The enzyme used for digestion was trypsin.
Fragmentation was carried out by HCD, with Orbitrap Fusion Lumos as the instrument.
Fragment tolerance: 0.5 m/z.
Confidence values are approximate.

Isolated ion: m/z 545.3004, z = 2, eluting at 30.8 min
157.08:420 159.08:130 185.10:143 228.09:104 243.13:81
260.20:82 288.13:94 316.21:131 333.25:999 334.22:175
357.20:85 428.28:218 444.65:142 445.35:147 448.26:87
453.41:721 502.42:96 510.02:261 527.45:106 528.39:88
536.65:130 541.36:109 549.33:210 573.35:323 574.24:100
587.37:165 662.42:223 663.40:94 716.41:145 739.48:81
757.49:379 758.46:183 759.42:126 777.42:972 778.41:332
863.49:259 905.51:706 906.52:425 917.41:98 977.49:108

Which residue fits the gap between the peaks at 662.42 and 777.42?
That is a gap of 115.00, so it matches aspartate (D) (residue mass 115.03).

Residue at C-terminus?
Lysine, symbol K.

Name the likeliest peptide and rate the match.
{"ALKDITDWK": 0.99}

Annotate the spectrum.
157.08 is a2 | 159.08 is immonium W | 185.10 is b2 | 316.21 is y2-NH3 | 333.25 is y2 | 428.28 is b4 | 448.26 is y3 | 453.41 is y7++ | 510.02 is y8++ | 536.65 is p-H2O++ | 541.36 is b5 | 549.33 is y4 | 662.42 is y5 | 663.40 is y5 M+1 | 739.48 is b7-H2O | 757.49 is b7 | 758.46 is b7 M+1 | 777.42 is y6 | 778.41 is y6 M+1 | 905.51 is y7 | 906.52 is y7 M+1

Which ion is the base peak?
m/z 333.25: y2, the last 2 residues (WK), charge 1+.